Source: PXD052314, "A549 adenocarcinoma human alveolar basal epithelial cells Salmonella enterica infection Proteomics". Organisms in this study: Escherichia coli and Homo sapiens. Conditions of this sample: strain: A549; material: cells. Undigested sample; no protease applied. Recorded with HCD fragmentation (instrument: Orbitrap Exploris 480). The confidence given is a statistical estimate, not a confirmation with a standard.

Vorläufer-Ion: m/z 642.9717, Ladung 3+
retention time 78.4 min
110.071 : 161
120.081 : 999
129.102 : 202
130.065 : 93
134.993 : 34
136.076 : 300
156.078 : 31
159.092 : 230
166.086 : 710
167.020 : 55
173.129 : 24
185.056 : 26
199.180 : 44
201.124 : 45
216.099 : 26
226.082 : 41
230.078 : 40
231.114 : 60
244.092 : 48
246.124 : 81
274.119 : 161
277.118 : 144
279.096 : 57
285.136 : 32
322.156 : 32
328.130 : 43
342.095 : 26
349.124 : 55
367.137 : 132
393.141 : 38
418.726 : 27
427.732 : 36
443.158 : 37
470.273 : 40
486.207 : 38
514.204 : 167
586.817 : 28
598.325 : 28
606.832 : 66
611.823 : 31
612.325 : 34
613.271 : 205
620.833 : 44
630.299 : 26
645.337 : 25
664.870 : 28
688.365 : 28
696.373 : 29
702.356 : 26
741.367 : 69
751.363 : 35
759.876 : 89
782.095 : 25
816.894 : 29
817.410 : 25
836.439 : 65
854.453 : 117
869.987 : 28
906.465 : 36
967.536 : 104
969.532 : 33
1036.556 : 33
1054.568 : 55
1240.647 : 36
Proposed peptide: NDHFVKLISWYDNEF
How sure: 0.99
Modifications: none
Chemical formula: C91H123N21O26
Theoretical neutral mass: 1925.8948 Da
Share of listed intensity explained: 80%
Bond coverage: 13 of 14
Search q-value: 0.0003
Observed mass: 1925.893 Da
Stretches of unproven order: N1-D2
Assignments:
110.071 : 161 immonium H
120.081 : 999 immonium F
129.102 : 202 unknown
130.065 : 93 unknown
134.993 : 34 unknown
136.076 : 300 immonium Y
156.078 : 31 unknown
159.092 : 230 immonium W
166.086 : 710 y1
167.020 : 55 unknown
173.129 : 24 int IS-CO
185.056 : 26 unknown
199.180 : 44 unknown
201.124 : 45 int IS
216.099 : 26 int NE-CO
226.082 : 41 int NE-H2O
230.078 : 40 b2
231.114 : 60 unknown
244.092 : 48 int NE
246.124 : 81 int SW-CO
274.119 : 161 int SW
277.118 : 144 y2-H2O
279.096 : 57 int YD
285.136 : 32 int HF
322.156 : 32 unknown
328.130 : 43 unknown
342.095 : 26 unknown
349.124 : 55 b3-H2O
367.137 : 132 b3
393.141 : 38 int YDN
418.726 : 27 b7-H2O²⁺
427.732 : 36 b7²⁺
443.158 : 37 unknown
470.273 : 40 unknown
486.207 : 38 a4
514.204 : 167 b4
586.817 : 28 unknown
598.325 : 28 unknown
606.832 : 66 unknown
611.823 : 31 b10-H2O²⁺
612.325 : 34 b10-H2O²⁺ isotope
613.271 : 205 b5
620.833 : 44 b10²⁺
630.299 : 26 unknown
645.337 : 25 unknown
664.870 : 28 unknown
688.365 : 28 unknown
696.373 : 29 unknown
702.356 : 26 b11²⁺
741.367 : 69 b6
751.363 : 35 b12-NH3²⁺
759.876 : 89 b12²⁺
782.095 : 25 unknown
816.894 : 29 b13²⁺
817.410 : 25 unknown
836.439 : 65 b7-H2O
854.453 : 117 b7
869.987 : 28 unknown
906.465 : 36 unknown
967.536 : 104 b8
969.532 : 33 unknown
1036.556 : 33 b9-H2O
1054.568 : 55 b9
1240.647 : 36 b10